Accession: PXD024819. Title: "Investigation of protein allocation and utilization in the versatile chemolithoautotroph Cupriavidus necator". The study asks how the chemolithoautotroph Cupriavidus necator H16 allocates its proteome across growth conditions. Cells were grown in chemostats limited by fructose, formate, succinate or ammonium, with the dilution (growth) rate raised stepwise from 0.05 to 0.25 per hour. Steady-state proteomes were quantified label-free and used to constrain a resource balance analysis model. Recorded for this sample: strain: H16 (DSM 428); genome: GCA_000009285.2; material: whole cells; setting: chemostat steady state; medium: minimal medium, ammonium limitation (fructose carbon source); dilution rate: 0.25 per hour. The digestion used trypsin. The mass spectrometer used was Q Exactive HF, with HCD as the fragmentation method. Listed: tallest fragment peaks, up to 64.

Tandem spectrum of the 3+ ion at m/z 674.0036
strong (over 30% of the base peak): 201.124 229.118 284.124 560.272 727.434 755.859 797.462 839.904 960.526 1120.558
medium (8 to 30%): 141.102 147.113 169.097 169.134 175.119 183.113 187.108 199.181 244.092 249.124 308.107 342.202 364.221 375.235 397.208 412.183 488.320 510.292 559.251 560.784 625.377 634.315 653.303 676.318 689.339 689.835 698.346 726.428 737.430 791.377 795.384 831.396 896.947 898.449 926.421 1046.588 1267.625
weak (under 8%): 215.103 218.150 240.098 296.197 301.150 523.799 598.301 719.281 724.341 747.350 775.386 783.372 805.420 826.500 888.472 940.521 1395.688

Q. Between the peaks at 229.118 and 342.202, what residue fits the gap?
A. gap=113.084; residue=leucine or isoleucine (L/I); residue mass=113.084

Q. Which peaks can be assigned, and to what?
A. 175.119 (y1 +R), 375.235 (y3 +TV), 488.320 (y4 +L), 625.377 (y5 +H), 726.428 (y6 +T), 797.462 (y7 +A), 960.526 (y8 +Y), 1120.558 (y9 +C[+57.0215]), 560.784 (y9(2+)), 1267.625 (y10 +F), 634.315 (y10(2+)), 1395.688 (y11 +Q), 698.346 (y11(2+)), 755.859 (y12(2+) +D), 791.377 (y13(2+) +A), 839.904 (y14(2+) +P), 560.272 (y14(3+)), 229.118 (b2 +LD), 342.202 (b3 +L), 510.292 (b5 +PA), 689.339 (y11-18(2+)), 689.835 (y11-17(2+)), 747.350 (y12-17(2+)), 831.396 (y14-17(2+)), 201.124 (a2), 141.102 (int PA-28), 169.097 (int PA), 244.092 (int DQ), 284.124 (int PAD), 308.107 (int FC[+57.0215]), 397.208 (int DLPA), 412.183 (int PADQ), 559.251 (int PADQF), 719.281 (int PADQFC[+57.0215])

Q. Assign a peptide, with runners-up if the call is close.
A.
* LDLPADQFC[+57.0215]YATHLTVR | near certain
Likely also present: DVAMHVAAMKPVSLSAEQVPADLIAK (4+), giving 147.113 (y1), 215.103 (b2), 218.150 (y2), 653.303 (b6), 724.341 (b7), 727.434 (y7), 795.384 (b8), 826.500 (y8), 926.421 (b9)